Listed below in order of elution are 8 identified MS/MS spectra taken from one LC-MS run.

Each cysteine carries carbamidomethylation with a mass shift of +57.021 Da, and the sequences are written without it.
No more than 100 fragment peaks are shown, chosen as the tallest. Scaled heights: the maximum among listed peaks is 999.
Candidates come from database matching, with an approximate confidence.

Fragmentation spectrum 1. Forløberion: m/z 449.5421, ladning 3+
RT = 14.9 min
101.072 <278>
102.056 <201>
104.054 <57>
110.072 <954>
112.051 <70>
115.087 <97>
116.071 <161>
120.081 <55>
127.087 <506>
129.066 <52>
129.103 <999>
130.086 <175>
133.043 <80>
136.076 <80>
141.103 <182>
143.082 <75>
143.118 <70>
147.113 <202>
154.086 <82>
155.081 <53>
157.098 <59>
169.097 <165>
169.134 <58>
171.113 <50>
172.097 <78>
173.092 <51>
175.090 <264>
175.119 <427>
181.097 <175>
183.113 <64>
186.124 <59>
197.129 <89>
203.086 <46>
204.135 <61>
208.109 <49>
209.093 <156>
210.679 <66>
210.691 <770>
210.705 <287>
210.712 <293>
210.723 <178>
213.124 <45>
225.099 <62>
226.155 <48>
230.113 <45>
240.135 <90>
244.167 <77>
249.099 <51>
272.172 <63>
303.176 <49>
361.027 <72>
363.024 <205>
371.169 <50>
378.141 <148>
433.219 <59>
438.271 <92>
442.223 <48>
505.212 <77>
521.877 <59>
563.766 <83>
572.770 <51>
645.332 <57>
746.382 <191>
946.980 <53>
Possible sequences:
1) AMSSSHTNEVQR 0.98
Mods: none
Elemental formula: C52H87N19O21S
Calculated monoisotopic mass: 1345.6045 Da
Error: +0.0 ppm
Annotation:
101.072,immonium Q
102.056,immonium E
104.054,immonium M
110.072,immonium H
175.090,a2
175.119,y1
203.086,b2
303.176,y2
433.219,y7-H2O++
442.223,y7++
563.766,y10-H2O++
572.770,y10++
645.332,y5
746.382,y6

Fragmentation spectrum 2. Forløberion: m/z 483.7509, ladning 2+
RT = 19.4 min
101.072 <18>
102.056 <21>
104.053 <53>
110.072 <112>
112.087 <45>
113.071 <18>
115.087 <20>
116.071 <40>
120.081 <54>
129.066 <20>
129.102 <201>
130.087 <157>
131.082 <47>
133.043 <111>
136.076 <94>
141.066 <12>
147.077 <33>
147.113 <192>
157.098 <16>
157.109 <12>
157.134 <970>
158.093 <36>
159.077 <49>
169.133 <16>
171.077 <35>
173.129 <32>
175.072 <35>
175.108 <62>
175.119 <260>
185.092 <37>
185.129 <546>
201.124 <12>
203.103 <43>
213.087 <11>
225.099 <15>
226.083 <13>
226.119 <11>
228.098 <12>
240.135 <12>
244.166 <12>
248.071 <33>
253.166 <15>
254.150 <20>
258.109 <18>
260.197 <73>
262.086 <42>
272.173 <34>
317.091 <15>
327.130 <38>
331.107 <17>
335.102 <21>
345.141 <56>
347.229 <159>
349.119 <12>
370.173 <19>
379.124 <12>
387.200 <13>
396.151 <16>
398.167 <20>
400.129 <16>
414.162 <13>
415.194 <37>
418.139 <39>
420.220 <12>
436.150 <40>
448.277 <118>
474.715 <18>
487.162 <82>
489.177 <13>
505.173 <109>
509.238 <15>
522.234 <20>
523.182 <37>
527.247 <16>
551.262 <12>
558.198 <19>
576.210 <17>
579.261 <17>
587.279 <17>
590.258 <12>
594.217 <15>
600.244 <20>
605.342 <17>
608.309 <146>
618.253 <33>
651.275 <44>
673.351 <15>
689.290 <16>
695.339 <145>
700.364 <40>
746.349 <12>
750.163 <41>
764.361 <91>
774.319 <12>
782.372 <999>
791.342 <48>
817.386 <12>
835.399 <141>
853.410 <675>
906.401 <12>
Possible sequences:
1) IASSCTSIK 0.99
Mods: only the fixed ones
Elemental formula: C39H71N11O15S
Calculated monoisotopic mass: 965.4852 Da
Error: +2.1 ppm
Annotation:
129.102,y1-H2O
130.087,y1-NH3
131.082,internal-AS-CO
133.043,immonium C(cam)
141.066,internal-AS-H2O
147.077,internal-SS-CO
147.113,y1
157.134,a2
159.077,internal-AS
173.129,internal-SI-CO
175.072,internal-SS
185.129,b2
201.124,internal-SI
244.166,a3
248.071,internal-SC
254.150,b3-H2O
260.197,y2
262.086,internal-CT
317.091,internal-SSC-H2O
331.107,internal-SCT-H2O
335.102,internal-SSC
347.229,y3
349.119,internal-SCT
436.150,internal-SSCT
448.277,y4
608.309,y5
689.290,b7-H2O
695.339,y6
764.361,y7-H2O
782.372,y7
835.399,y8-H2O
853.410,y8

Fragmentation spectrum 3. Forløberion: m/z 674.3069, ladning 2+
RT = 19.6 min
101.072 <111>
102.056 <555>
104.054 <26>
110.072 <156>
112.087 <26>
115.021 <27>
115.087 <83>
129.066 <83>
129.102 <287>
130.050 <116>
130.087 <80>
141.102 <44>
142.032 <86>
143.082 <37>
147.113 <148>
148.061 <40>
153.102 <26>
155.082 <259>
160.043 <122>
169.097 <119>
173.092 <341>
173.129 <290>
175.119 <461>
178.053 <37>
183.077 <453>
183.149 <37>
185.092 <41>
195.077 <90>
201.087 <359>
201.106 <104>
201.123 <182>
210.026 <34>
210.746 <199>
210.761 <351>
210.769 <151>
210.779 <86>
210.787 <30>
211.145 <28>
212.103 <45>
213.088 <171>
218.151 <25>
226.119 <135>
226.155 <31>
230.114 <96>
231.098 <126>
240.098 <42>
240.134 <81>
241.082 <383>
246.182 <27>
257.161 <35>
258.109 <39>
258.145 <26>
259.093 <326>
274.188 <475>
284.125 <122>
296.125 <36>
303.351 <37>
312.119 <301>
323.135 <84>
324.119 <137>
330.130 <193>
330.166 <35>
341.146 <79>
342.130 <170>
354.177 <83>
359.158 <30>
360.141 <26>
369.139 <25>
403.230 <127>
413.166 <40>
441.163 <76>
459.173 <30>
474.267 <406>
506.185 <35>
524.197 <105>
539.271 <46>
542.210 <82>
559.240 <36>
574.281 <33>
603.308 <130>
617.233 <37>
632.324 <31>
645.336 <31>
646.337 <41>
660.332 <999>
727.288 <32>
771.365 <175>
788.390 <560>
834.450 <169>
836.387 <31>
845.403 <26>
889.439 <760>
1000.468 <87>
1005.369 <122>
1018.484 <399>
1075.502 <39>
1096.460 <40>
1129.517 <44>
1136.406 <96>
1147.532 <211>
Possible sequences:
1) EAEETQGEAEVR 0.99
Mods: none
Elemental formula: C53H86N16O25
Calculated monoisotopic mass: 1346.5950 Da
Error: +3.1 ppm
Source protein: Uncharacterized protein (BOX15_Mlig012040g2, A0A267GB91)
Annotation:
101.072,immonium Q
102.056,a1
112.087,immonium R-NH3
173.092,a2
175.119,y1
183.077,b2-H2O
201.087,b2
212.103,internal-TQ-H2O
213.088,internal-ET-H2O
230.114,internal-TQ
231.098,internal-ET
240.098,internal-GEA-H2O
241.082,internal-EE-H2O
257.161,y2-NH3
258.109,internal-GEA
259.093,internal-EE
274.188,y2
312.119,b3-H2O
330.130,b3
341.146,internal-ETQ-H2O
342.130,internal-EET-H2O
359.158,internal-ETQ
360.141,internal-EET
403.230,y3
441.163,b4-H2O
459.173,b4
474.267,y4
542.210,b5-H2O
603.308,y5
660.332,y6
727.288,b7-H2O
771.365,y7-NH3
788.390,y7
889.439,y8
1000.468,y9-H2O
1018.484,y9
1129.517,y10-H2O
1147.532,y10

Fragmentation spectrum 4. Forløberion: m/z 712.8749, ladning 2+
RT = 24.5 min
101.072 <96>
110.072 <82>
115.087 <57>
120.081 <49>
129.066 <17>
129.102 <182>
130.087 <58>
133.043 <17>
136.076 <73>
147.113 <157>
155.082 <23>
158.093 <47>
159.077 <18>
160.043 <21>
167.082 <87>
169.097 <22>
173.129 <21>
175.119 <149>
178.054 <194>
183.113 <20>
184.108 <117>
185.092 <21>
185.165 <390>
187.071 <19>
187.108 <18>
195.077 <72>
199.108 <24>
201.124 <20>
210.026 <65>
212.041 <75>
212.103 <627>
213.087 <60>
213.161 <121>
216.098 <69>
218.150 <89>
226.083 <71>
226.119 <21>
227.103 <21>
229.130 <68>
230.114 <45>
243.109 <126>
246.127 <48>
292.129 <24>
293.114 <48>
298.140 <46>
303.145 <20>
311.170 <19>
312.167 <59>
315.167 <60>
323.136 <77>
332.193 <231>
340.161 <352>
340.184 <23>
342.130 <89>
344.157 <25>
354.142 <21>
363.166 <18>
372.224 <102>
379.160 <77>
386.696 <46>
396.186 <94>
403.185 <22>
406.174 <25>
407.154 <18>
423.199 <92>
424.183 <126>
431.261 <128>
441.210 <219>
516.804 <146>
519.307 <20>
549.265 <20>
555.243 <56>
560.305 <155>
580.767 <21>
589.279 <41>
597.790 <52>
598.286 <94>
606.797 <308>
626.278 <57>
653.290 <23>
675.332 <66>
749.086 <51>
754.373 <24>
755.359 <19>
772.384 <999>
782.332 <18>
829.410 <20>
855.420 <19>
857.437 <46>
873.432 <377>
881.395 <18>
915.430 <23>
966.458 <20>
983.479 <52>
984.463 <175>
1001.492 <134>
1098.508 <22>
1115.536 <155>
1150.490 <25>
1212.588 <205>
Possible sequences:
1) IVPNQTPDEVNAK 0.99
Mods: none
Elemental formula: C61H101N17O22
Calculated monoisotopic mass: 1423.7307 Da
Error: +3.2 ppm
Annotation:
101.072,immonium Q
129.102,y1-H2O
130.087,y1-NH3
147.113,y1
184.108,internal-PN-CO
185.092,internal-PD-CO
185.165,a2
199.108,internal-TP
201.124,y2-NH3
212.103,internal-PN
213.087,internal-PD
213.161,b2
218.150,y2
230.114,internal-QT
243.109,internal-NQ
311.170,internal-VPN
315.167,y3-NH3
332.193,y3
340.161,internal-PNQ
342.130,internal-PDE
344.157,internal-NQT
386.696,y7++
431.261,y4
441.210,internal-PNQT
549.265,y10-H2O++
555.243,internal-PDEVN
560.305,y5
597.790,y11-H2O++
598.286,y11-NH3++
606.797,y11++
626.278,internal-PDEVNA
653.290,internal-PNQTPD
675.332,y6
754.373,y7-H2O
755.359,y7-NH3
772.384,y7
855.420,y8-H2O
873.432,y8
983.479,y9-H2O
984.463,y9-NH3
1001.492,y9
1098.508,y10-NH3
1115.536,y10
1212.588,y11

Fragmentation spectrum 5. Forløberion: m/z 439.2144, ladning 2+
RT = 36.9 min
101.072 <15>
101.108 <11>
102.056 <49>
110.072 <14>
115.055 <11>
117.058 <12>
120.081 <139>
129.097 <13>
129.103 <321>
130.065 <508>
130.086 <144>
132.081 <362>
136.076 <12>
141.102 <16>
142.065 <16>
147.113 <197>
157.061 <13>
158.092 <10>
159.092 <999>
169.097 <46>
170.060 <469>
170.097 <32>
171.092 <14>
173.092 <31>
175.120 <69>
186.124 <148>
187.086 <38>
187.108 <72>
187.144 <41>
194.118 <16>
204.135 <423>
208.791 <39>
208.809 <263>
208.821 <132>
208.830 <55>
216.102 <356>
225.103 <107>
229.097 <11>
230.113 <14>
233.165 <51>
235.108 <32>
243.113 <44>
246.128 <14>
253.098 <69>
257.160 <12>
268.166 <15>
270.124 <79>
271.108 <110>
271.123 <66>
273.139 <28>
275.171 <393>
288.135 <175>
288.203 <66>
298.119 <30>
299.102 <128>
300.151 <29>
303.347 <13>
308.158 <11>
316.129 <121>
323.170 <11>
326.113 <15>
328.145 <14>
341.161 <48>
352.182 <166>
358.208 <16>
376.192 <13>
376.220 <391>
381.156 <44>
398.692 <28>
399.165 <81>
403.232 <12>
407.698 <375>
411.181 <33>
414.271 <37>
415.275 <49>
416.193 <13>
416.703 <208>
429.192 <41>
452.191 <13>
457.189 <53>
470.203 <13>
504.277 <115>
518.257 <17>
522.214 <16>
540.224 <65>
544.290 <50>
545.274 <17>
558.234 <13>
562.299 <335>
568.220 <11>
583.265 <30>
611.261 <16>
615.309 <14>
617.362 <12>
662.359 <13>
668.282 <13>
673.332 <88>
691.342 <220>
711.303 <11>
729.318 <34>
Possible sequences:
1) WEWTAGK 0.99
Mods: none
Elemental formula: C42H56N10O11
Calculated monoisotopic mass: 876.4130 Da
Error: +1.4 ppm
Source protein: Calreticulin (BOX15_Mlig004264g3, A0A267FN87)
Annotation:
101.108,immonium K
102.056,immonium E
129.103,y1-H2O
130.086,y1-NH3
147.113,y1
159.092,immonium W
186.124,y2-H2O
187.108,y2-NH3
204.135,y2
230.113,internal-TAG
257.160,y3-H2O
273.139,y5-NH3++
275.171,y3
288.135,a2
298.119,b2-H2O
316.129,b2
358.208,y4-H2O
376.220,y4
416.193,internal-WTAG
544.290,y5-H2O
545.274,y5-NH3
562.299,y5
673.332,y6-H2O
691.342,y6

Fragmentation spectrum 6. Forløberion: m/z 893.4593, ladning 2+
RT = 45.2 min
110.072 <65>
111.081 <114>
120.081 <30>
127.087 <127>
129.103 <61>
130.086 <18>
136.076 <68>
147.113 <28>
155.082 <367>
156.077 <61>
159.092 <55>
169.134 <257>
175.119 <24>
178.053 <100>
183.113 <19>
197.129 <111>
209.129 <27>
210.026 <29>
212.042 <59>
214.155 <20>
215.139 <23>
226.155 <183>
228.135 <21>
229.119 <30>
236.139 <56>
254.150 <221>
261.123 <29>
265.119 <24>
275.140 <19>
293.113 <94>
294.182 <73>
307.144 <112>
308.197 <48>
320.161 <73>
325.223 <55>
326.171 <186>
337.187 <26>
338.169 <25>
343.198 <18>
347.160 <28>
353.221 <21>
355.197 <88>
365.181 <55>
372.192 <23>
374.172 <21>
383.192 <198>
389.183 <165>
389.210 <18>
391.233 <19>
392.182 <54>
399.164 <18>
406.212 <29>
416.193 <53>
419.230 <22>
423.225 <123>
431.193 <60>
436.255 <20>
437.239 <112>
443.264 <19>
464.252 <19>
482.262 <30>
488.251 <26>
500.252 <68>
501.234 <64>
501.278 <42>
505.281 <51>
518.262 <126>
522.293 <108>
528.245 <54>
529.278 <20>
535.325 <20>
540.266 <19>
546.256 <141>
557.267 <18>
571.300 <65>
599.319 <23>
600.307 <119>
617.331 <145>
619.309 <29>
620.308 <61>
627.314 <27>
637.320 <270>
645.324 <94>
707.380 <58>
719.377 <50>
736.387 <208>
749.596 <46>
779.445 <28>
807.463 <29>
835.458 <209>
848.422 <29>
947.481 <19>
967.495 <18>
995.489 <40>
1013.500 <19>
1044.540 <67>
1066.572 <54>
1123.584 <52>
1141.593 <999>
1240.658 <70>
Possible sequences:
1) GPVEYVPPVEVDVVCK 0.99
Mods: only the fixed ones
Elemental formula: C81H128N18O25S
Calculated monoisotopic mass: 1784.9019 Da
Error: +1.2 ppm
Annotation:
127.087,a2
129.103,y1-H2O
130.086,y1-NH3
136.076,immonium Y
147.113,y1
155.082,b2
169.134,internal-PV-CO
197.129,internal-PV
226.155,a3
229.119,internal-VE
236.139,b3-H2O
254.150,b3
265.119,internal-EY-CO
293.113,internal-EY
294.182,internal-VPP
307.144,y2
326.171,internal-PVE
355.197,a4
365.181,b4-H2O
374.172,internal-VEY-H2O
383.192,b4
389.183,y3-NH3
392.182,internal-VEY
406.212,y3
423.225,internal-PPVE
488.251,y4-NH3
505.281,y4
518.262,a5
522.293,internal-PPVEV
528.245,b5-H2O
540.266,internal-PVEVD
546.256,b5
571.300,y10++
617.331,a6
620.308,y5
627.314,b6-H2O
637.320,internal-PPVEVD
645.324,b6
719.377,y6
848.422,y7
947.481,y8
1044.540,y9
1123.584,y10-H2O
1141.593,y10
1240.658,y11

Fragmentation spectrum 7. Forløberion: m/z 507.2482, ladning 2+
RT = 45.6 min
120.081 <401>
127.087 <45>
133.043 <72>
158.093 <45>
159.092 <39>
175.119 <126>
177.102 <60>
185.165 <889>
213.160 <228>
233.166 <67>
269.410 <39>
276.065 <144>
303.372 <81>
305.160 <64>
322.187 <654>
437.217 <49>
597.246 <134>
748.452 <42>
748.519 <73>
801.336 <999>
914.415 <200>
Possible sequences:
1) VLGFCDFR 0.99
Mods: only the fixed ones
Elemental formula: C46H68N12O12S
Calculated monoisotopic mass: 1012.4800 Da
Error: +1.8 ppm
Annotation:
120.081,immonium F
133.043,immonium C(cam)
158.093,y1-NH3
175.119,y1
185.165,a2
213.160,b2
276.065,internal-CD
305.160,y2-NH3
322.187,y2
437.217,y3
597.246,y4
801.336,y6
914.415,y7

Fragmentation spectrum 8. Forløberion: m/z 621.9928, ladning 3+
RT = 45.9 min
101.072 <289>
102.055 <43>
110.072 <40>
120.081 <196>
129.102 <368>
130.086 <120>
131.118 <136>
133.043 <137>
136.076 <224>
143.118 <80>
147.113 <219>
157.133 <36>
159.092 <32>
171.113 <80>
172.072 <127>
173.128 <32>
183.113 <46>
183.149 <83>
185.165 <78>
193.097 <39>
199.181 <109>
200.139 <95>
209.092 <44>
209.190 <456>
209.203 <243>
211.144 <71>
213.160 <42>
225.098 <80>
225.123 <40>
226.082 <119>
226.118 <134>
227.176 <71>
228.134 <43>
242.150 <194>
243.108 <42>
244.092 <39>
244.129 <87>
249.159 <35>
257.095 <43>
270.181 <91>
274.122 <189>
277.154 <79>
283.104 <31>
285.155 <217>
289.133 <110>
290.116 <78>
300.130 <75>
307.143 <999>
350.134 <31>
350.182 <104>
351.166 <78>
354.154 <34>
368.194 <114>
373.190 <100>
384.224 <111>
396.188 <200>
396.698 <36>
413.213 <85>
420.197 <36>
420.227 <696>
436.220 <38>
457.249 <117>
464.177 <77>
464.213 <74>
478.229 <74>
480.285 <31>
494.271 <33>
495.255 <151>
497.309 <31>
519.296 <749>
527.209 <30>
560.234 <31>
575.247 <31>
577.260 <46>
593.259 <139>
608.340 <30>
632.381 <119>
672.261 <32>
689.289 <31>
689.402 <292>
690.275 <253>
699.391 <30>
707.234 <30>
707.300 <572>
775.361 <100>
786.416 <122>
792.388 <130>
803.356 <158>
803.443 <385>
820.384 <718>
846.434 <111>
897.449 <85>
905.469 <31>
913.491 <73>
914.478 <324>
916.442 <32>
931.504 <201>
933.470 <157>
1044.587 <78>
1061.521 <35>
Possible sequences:
1) DKGYENILQNGIVLCK 0.99
Mods: only the fixed ones
Elemental formula: C81H134N22O26S
Calculated monoisotopic mass: 1862.9560 Da
Error: +0.3 ppm
Annotation:
101.072,immonium Q
102.055,immonium E
129.102,y1-H2O
130.086,y1-NH3
133.043,immonium C(cam)
136.076,immonium Y
143.118,internal-GI-CO
147.113,y1
171.113,internal-GI
172.072,internal-NG
185.165,internal-IV-CO
199.181,internal-IL-CO
200.139,internal-NI-CO
213.160,internal-IV
226.082,internal-EN-H2O
226.118,b2-H2O
227.176,internal-IL
228.134,internal-NI
242.150,internal-LQ
243.108,internal-QN
244.092,internal-EN
244.129,b2
270.181,internal-GIV
274.122,internal-LC
285.155,internal-NGI
289.133,y2-H2O
290.116,y2-NH3
300.130,internal-QNG
307.143,y2
350.134,internal-GYE
354.154,b6++
373.190,internal-VLC
384.224,internal-NGIV
413.213,internal-LQNG
420.227,y3
436.220,a4
464.177,internal-GYEN
464.213,b4
478.229,internal-KGYE
519.296,y4
575.247,b5-H2O
593.259,b5
632.381,y5
689.289,b6-H2O
689.402,y6
690.275,b6-NH3
707.300,b6
786.416,y7-NH3
792.388,a7
803.356,b7-NH3
803.443,y7
820.384,b7
905.469,a8
914.478,y8-NH3
916.442,b8-NH3
931.504,y8
933.470,b8
1044.587,y9
1061.521,b9

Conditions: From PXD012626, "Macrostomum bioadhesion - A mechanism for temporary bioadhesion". The sample derives from Macrostomum lignano. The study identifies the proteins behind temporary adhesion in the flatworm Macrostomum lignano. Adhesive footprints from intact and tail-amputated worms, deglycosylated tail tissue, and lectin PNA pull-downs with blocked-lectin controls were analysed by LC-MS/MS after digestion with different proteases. Sample details: strain: DV1; material: tail tissue; extract: deglycosylated. Digestion enzyme: trypsin. For these measurements the instrument was Q Exactive and fragmentation was done by HCD.